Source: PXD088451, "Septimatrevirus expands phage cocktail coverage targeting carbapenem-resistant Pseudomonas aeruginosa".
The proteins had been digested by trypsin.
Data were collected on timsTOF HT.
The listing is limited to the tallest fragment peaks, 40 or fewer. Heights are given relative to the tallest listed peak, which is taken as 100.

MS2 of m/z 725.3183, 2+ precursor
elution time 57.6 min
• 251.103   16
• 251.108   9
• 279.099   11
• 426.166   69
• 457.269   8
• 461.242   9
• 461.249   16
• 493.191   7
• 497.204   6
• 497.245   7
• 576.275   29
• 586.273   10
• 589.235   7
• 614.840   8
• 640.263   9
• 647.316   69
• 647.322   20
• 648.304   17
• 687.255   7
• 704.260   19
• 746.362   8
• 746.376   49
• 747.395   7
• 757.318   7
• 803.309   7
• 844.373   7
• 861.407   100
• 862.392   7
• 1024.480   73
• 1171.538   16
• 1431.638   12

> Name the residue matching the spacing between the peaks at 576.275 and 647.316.
Here the gap is 71.041, a match for alanine (A) with its residue mass of 71.037.

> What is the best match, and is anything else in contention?
- DYFYDVADQGTR (0.99)

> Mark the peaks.
461.25 -> y4, 576.28 -> y5, 647.32 -> y6, 746.38 -> y7, 861.41 -> y8, 1024.48 -> y9, 1171.54 -> y10, 586.27 -> y10++, 279.10 -> b2, 426.17 -> b3, 589.24 -> b4, 704.26 -> b5, 844.37 -> y8-NH3, 251.10 -> a2

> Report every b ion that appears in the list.
b2, b3, b4 and b5.

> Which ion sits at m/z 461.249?
m/z 461.249 is labelled y4, which refers to the last 4 residues (QGTR), charge 1+.

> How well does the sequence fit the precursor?
m/z (calc) = 725.3177; error = +0.8 ppm.

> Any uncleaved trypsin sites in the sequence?
None.